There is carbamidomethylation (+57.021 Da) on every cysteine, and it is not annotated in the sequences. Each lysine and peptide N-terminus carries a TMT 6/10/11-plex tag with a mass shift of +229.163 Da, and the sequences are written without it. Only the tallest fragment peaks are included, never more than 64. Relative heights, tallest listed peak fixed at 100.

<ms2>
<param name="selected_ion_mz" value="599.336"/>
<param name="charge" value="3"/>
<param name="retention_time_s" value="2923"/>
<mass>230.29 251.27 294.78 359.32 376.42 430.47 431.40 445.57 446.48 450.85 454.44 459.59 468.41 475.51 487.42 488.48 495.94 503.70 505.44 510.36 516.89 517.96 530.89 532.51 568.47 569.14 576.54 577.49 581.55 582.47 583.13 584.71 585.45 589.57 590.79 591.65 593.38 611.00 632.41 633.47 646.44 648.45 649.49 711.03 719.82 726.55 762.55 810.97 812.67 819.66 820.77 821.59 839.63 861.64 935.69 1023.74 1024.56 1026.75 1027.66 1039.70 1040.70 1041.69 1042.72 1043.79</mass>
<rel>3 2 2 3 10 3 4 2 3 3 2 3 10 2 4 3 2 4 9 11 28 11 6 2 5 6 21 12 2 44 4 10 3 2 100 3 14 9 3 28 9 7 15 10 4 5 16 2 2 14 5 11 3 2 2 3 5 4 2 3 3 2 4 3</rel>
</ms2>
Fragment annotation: 376.42 is y1+ +K, 505.44 is y2+ +E, 576.54 is y3+ +A, 633.47 is y4+ +G, 762.55 is y5+ +E, 861.64 is y6+ +V, 431.40 is y6++, 648.45 is y10++, 726.55 is y11++ +R, 251.27 is b2++ +DR, 935.69 is b6+, 468.41 is b6++, 582.47 is b8++ +VE, 611.00 is b9++ +G, 646.44 is b10++ +A, 711.03 is b11++ +E, 359.32 is y1-NH3+, 487.42 is y2-H2O+, 593.38 is precursor-H2O+++
Candidate peptides:
1. DRSVFTVEGAEK | 99%
Chemical formula: C73[13C]8H132N18[15N]2O25; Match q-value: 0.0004; Protein match: Myosin-binding protein C, cardiac-type (Mybpc3, O70468); Protein's organism: Mus musculus; Precursor neutral mass: 1794.986 Da; Order not fixed by the main ion series: S3-T6

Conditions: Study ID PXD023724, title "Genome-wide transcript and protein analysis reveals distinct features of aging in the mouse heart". This one is from Mus musculus. Cleavage enzyme: trypsin. Instrument and fragmentation method: Orbitrap Fusion, CID. Low-resolution MS/MS; allow 0.5 m/z on fragment masses.